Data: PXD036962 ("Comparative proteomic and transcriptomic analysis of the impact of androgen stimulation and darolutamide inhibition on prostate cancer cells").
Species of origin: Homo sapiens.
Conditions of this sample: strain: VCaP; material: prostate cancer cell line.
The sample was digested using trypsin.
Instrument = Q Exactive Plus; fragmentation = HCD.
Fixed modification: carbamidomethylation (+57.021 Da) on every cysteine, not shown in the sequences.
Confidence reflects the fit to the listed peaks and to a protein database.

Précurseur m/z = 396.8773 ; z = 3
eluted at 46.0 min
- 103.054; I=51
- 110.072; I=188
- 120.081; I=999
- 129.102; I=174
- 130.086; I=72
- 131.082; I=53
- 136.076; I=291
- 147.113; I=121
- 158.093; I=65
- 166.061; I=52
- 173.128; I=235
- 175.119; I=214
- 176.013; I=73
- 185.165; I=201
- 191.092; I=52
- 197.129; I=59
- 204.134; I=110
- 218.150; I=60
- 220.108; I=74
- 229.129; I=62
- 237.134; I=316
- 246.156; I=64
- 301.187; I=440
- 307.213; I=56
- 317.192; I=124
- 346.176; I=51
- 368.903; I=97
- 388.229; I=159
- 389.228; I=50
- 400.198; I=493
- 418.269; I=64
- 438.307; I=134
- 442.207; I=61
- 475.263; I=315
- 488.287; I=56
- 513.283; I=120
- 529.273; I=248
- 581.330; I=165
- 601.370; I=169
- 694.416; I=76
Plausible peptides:
1) VHYLFGGNPGK (0.99)
Modified residues: none | Calculated monoisotopic mass: 1187.6087 Da | Bond coverage: 7 of 10 | From protein: Muskelin (MKLN1, Q9UL63) | Protein's organism: Homo sapiens | Neutral mass: 1187.610 Da | Order not fixed by the main ion series: V1-H2, G6-N8
Interpreted peaks: 120.081 -> immonium F, 400.198 -> b3, 301.187 -> y3, 237.134 -> b2, 136.076 -> immonium Y, 529.273 -> y6, 110.072 -> immonium H, 129.102 -> y1-H2O, 147.113 -> y1, 513.283 -> b4, 204.134 -> y2, 130.086 -> y1-NH3